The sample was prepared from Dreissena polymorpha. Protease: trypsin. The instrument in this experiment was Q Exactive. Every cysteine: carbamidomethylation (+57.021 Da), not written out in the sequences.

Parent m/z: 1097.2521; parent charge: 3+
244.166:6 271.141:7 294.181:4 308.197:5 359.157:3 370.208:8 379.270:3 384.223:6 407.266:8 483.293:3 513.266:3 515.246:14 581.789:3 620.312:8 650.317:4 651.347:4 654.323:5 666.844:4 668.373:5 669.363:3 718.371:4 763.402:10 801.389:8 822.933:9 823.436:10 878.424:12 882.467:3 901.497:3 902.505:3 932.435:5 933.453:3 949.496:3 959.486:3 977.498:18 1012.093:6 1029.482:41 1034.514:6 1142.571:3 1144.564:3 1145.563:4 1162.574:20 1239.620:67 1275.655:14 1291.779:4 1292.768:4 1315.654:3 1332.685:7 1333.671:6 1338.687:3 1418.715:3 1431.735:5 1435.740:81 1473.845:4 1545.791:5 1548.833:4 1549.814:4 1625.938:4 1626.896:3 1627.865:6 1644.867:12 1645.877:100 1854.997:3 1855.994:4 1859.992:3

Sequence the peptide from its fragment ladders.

The precursor ion at m/z 1097.2521 carries charge 3+, so its neutral mass is 3288.734 Da.

y series, read from the C-terminus, beginning at water plus a proton (19.018):
y(n) 654.323: +635.305 = a gap that this step does not resolve
y(n) 801.389: +147.066 = F
y(n) 932.435: +131.046 = M
y(n) 1029.482: +97.047 = P
y(n) 1142.571: +113.089 = L/I
y(n) 1239.620: +97.049 = P
y(n) 1338.687: +99.067 = V
y(n) 1435.740: +97.053 = P
y(n) 1548.833: +113.093 = L/I
y(n) 1645.877: +97.044 = P
Delta mass, final y ion to intact peptide (MH+): 1643.86 = a gap that this step does not resolve

b ions, from the N-terminus, starting at a proton (1.007):
b(n) 650.317: +649.310 = a gap that this step does not resolve
b(n) 763.402: +113.085 = L/I
b(n) 878.424: +115.022 = D
b(n) 977.498: +99.074 = V
b(n) 1034.514: +57.016 = G
b(n) 1162.574: +128.060 = Q
b(n) 1275.655: +113.081 = L/I
b(n) 1332.685: +57.030 = G
b(n) 1431.735: +99.050 = V
b(n) 1545.791: +114.056 = N
b(n) 1644.867: +99.076 = V
b(n) 1854.997: +210.130 = a gap (could be L/I + P, in either order)

Sequence with mass gaps: [649.310 Da]LDVGQLGVNVPLPVPLPMF[635.305 Da]. Any L could be I.

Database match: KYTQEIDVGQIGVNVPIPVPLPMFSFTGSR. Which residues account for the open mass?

The gap of 649.310 is KYTQE, calculated 649.307.
The gap of 635.305 is SFTGSR, calculated 635.303.
Calculated mass 3288.722 Da; observed 3288.734 Da.

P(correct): 0.99
Ions assigned:
- y6, 654.323
- y7, 801.389
- y8, 932.435
- y9, 1029.482
- y9^2, 515.246
- y10, 1142.571
- y11, 1239.620
- y11^2, 620.312
- y12, 1338.687
- y13, 1435.740
- y13^2, 718.371
- y14, 1548.833
- y15, 1645.877
- y15^2, 823.436
- b5, 650.317
- b6, 763.402
- b7, 878.424
- b8, 977.498
- b9, 1034.514
- b10, 1162.574
- b10^2, 581.789
- b11, 1275.655
- b12, 1332.685
- b12^2, 666.844
- b13, 1431.735
- b14, 1545.791
- b15, 1644.867
- b15^2, 822.933
- b17, 1854.997
- y13-NH3, 1418.715
- b8-H2O, 959.486
- b10-H2O, 1144.564
- b12-NH3, 1315.654
- b29-NH3^2, 1549.814
- a8, 949.496
- int(GVN), 271.141
- int(PVP), 294.181
- int(PIP), 308.197
- int(TQE), 359.157
- int(GVNV), 370.208
- int(IGVN), 384.223
- int(VPIP), 407.266
- b17 iso1, 1855.994